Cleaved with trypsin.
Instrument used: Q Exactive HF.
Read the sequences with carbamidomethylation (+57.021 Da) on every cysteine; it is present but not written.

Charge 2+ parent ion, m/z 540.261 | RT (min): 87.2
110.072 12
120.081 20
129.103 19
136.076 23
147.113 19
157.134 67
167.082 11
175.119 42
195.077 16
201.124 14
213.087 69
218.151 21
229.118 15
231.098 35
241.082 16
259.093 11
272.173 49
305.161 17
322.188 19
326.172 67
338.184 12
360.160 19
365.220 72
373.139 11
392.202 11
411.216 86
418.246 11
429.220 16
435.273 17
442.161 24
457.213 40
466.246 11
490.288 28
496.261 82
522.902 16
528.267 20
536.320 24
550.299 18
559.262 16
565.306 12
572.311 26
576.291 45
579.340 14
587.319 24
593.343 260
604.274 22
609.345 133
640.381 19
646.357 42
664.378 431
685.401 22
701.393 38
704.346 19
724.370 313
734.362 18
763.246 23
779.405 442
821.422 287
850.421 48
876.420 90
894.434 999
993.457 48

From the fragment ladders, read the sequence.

The precursor is at m/z 540.261, its charge is 2+, and its neutral mass is 1078.507 Da.

Start at 19.018 (water plus a proton) and follow the y series from the C-terminus:
y1 147.113: +128.095 = K
y2 218.151: +71.038 = A
y3 365.220: +147.069 = F
y4 496.261: +131.041 = M
y5 609.345: +113.084 = L/I
y6 724.370: +115.025 = D
y7 821.422: +97.052 = P
Step from the last y ion to MH+: 258.09 = perhaps E + E

Partial sequence: [258.09]PDLMFAK. L stands for leucine or isoleucine, which have the same mass.

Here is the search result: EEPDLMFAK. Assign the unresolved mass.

- EE: calculated 258.085, observed 258.09
Total: 1078.500 Da calculated, 1078.507 Da from the precursor.

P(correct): 99%
Fragment matches: y6 724.370; y7 821.422; y5 609.345; y7++ 411.216; y4 496.261; y3 365.220; internal PDL 326.172; internal PDLM 457.213; a2 231.098; y2 218.151; immonium F 120.081; y1-H2O 129.103; internal DLM 360.160; y1 147.113; b2-H2O 241.082; y2-NH3 201.124; internal LMF 392.202; b2 259.093